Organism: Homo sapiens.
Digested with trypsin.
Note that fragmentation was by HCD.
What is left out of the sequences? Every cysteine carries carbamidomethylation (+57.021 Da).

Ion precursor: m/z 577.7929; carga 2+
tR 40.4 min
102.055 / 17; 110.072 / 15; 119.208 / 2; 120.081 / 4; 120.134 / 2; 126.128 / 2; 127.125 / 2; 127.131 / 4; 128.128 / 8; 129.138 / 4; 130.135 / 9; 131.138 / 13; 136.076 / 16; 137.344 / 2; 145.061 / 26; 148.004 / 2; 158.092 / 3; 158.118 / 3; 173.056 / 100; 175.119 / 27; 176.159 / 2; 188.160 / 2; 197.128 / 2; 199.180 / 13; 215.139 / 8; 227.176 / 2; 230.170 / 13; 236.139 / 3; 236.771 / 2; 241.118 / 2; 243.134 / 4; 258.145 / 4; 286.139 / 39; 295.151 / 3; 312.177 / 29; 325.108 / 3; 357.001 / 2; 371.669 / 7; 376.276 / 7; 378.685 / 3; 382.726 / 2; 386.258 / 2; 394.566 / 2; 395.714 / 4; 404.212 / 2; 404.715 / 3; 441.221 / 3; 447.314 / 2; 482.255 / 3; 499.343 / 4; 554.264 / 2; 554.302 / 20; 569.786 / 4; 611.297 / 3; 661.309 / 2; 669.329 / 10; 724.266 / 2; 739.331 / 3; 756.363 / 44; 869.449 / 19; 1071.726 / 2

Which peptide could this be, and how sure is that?
(carb)-ELISDLEHR
Confidence: very high

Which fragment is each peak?
173.06 b1; 756.36 y6; 286.14 b2; 312.18 y2; 175.12 y1; 145.06 a1; 554.30 y4; 869.45 y7; 102.06 immonium E; 110.07 immonium H; 199.18 int LI-CO; 669.33 y5; 215.14 int LE-CO; 258.15 a2; 243.13 int LE; 441.22 y3; 158.09 y1-NH3; 739.33 y6-NH3; 378.69 y6^2+; 295.15 y2-NH3; 227.18 int LI

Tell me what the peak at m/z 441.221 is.
At m/z 441.221 the ion is y3, which denotes the last 3 residues (EHR), charge 1+.

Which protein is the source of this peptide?
Tripartite motif-containing protein 5 (TRIM5, Q9C035), residues 230 to 238.

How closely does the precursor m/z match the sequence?
Theoretical m/z = 577.7937, thus error = -1.3 ppm.

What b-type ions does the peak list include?
b1 and b2.